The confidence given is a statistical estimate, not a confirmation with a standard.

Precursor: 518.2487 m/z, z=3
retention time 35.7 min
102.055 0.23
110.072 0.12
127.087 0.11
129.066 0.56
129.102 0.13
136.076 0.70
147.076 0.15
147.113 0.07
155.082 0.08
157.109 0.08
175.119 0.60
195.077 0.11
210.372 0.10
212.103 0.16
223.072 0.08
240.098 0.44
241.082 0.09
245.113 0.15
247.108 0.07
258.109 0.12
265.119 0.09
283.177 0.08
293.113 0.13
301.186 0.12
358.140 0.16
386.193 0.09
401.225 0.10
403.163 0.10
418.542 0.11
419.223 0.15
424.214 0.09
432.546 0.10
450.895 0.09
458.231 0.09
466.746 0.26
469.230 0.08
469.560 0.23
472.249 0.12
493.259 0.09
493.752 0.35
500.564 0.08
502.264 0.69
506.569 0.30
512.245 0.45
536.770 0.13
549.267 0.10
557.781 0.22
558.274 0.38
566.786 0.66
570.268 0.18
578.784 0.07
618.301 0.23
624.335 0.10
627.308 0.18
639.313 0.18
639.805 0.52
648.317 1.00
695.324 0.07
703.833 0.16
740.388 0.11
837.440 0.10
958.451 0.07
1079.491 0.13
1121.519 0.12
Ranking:
- EQYEAMAERNRR (very high)
Matched intensity: 61%; Taxon: Homo sapiens; Neutral mass: 1551.724 Da; Order not fixed by the main ion series: E1-Q2, A7-E8, R9-R11
Explained peaks:
102.055 0.23 <a1>
110.072 0.12 <?>
127.087 0.11 <?>
129.066 0.56 <?>
129.102 0.13 <?>
136.076 0.70 <Y immonium>
147.076 0.15 <?>
147.113 0.07 <?>
155.082 0.08 <?>
157.109 0.08 <y1-H2O>
175.119 0.60 <y1>
195.077 0.11 <?>
210.372 0.10 <?>
212.103 0.16 <?>
223.072 0.08 <?>
240.098 0.44 <b2-H2O>
241.082 0.09 <b2-NH3>
245.113 0.15 <?>
247.108 0.07 <?>
258.109 0.12 <b2>
265.119 0.09 <int(YE-CO)>
283.177 0.08 <?>
293.113 0.13 <int(YE)>
301.186 0.12 <y4++>
358.140 0.16 <?>
386.193 0.09 <?>
401.225 0.10 <y6++>
403.163 0.10 <b3-H2O>
418.542 0.11 <?>
419.223 0.15 <?>
424.214 0.09 <?>
432.546 0.10 <y10+++>
450.895 0.09 <?>
458.231 0.09 <y7-NH3++>
466.746 0.26 <y7++>
469.230 0.08 <?>
469.560 0.23 <?>
472.249 0.12 <?>
493.259 0.09 <y8-H2O++>
493.752 0.35 <y8-NH3++>
500.564 0.08 <?>
502.264 0.69 <y8++>
506.569 0.30 <?>
512.245 0.45 <prec-H2O+++>
536.770 0.13 <?>
549.267 0.10 <?>
557.781 0.22 <y9-H2O++>
558.274 0.38 <y9-NH3++>
566.786 0.66 <y9++>
570.268 0.18 <?>
578.784 0.07 <?>
618.301 0.23 <?>
624.335 0.10 <?>
627.308 0.18 <?>
639.313 0.18 <y10-H2O++>
639.805 0.52 <y10-NH3++>
648.317 1.00 <y10++>
695.324 0.07 <?>
703.833 0.16 <y11-NH3++>
740.388 0.11 <?>
837.440 0.10 <?>
958.451 0.07 <?>
1079.491 0.13 <?>
1121.519 0.12 <?>

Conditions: The sample under study is from Homo sapiens. Recorded for this sample: material: stimulated saliva; extract: LysC and trypsin digest; method: nano-LC C18 reversed phase, Q Exactive HF, top12 DDA HCD. Proteins were cut into peptides with trypsin. Ions fragmented via HCD.